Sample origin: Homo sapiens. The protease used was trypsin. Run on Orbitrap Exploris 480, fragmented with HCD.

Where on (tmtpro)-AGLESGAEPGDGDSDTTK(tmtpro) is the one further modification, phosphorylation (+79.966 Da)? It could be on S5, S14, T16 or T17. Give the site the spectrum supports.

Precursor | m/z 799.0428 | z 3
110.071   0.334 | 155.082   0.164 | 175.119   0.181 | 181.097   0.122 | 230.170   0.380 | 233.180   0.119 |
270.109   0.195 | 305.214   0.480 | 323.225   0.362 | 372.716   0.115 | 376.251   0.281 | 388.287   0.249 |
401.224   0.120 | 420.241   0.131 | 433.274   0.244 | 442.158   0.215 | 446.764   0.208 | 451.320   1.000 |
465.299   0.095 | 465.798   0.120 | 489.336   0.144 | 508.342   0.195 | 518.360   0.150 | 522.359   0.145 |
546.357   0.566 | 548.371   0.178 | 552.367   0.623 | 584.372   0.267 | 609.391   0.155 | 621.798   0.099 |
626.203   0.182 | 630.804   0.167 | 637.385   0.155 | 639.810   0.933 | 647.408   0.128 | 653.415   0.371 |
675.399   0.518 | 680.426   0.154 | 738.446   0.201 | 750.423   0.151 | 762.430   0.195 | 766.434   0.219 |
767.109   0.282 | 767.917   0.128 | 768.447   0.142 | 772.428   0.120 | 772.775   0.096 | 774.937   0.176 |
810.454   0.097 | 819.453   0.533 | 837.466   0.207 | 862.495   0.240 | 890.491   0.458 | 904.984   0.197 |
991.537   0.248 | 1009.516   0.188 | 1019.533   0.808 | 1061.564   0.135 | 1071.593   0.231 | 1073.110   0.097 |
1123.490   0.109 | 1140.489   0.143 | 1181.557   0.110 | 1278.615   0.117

The location is S14: (tmtpro)-AGLESGAEPGDGDS(ph)DTTK(tmtpro). The modification must be on S14, not on T16, to fit y3 at 653.415 and y4 at 768.447. Modification at S14 explains y2 at 552.367, y3 at 653.415 and y4 at 768.447; modification at T17 does not. A fit to b6 at 819.453, b7 at 890.491 and b8 at 1019.533 is obtained with S14 and not with S5.

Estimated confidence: 99%
Matched peaks: 451.32 y1; 639.81 y10-98(2+); 1019.53 b8; 552.37 y2; 546.36 b3; 819.45 b6; 675.40 b4; 305.21 tag ion; 890.49 b7; 653.42 y3; 376.25 b1; 991.54 a8; 433.27 b2; 862.50 a7; 442.16 int PGDGD; 837.47 y5-98; 270.11 int PGD; 762.43 b5; 1009.52 y7-98; 155.08 int PG; 518.36 a3; 768.45 y4; 647.41 a4; 1278.62 y10-98; 1181.56 y9-98